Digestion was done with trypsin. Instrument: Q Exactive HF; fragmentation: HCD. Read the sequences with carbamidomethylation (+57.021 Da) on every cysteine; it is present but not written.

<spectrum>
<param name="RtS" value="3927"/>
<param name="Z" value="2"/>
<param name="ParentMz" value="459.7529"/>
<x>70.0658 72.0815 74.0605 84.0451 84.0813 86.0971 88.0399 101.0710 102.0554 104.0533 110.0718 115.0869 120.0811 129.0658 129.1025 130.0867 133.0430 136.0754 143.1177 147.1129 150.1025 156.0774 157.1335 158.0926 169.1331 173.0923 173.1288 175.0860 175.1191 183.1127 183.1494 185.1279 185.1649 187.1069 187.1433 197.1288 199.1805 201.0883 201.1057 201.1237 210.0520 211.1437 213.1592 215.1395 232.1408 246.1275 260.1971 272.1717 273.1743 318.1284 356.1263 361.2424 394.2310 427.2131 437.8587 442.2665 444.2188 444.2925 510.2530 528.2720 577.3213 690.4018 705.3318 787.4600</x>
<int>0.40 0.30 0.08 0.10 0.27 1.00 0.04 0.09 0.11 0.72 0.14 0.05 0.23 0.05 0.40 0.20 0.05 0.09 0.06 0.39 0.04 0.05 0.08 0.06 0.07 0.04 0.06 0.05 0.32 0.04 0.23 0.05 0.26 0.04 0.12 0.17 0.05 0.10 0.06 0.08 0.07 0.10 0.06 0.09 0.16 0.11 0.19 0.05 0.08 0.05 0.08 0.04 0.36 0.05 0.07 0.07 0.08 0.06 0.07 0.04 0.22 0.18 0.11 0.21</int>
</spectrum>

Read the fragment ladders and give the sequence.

In neutral form, the 2+ precursor at m/z 459.7529 has a mass of 917.491 Da.

Series: y; read from: C-terminus; start: water plus a proton (19.018):
y1 147.1129: +128.0951 = K
y2 260.1971: +113.0842 = L/I
y3 361.2424: +101.0453 = T
y5 577.3213: +216.0789 = a gap, perhaps D + T, or E + S
y6 690.4018: +113.0805 = L/I
y7 787.4600: +97.0582 = P
Step from the last y ion to MH+: 131.04 = M

Result: MPL<gap 216.0789>TLK, incomplete where a mass is shown. Each L may be isoleucine.

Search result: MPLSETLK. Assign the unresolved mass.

The gap of 216.0789 is SE, calculated 216.075.
The peptide's calculated mass is 917.489 Da.

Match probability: 99%
Annotation: 70.0658 = P immonium; 74.0605 = T immonium; 84.0451 = E-H2O immonium; 84.0813 = K-NH3 immonium; 86.0971 = L/I immonium; 102.0554 = E immonium; 104.0533 = M immonium; 129.1025 = y(1)-H2O; 130.0867 = y(1)-NH3; 147.1129 = y(1); 173.1288 = internal-LS-CO; 183.1127 = internal-LS-H2O; 183.1494 = internal-PL-CO; 187.1433 = internal-TL-CO; 197.1288 = internal-TL-H2O; 201.1057 = a(2); 201.1237 = internal-LS; 211.1437 = internal-PL; 215.1395 = internal-TL; 260.1971 = y(2); 318.1284 = internal-SET; 361.2424 = y(3); 394.2310 = y(7)²⁺; 577.3213 = y(5); 690.4018 = y(6); 787.4600 = y(7)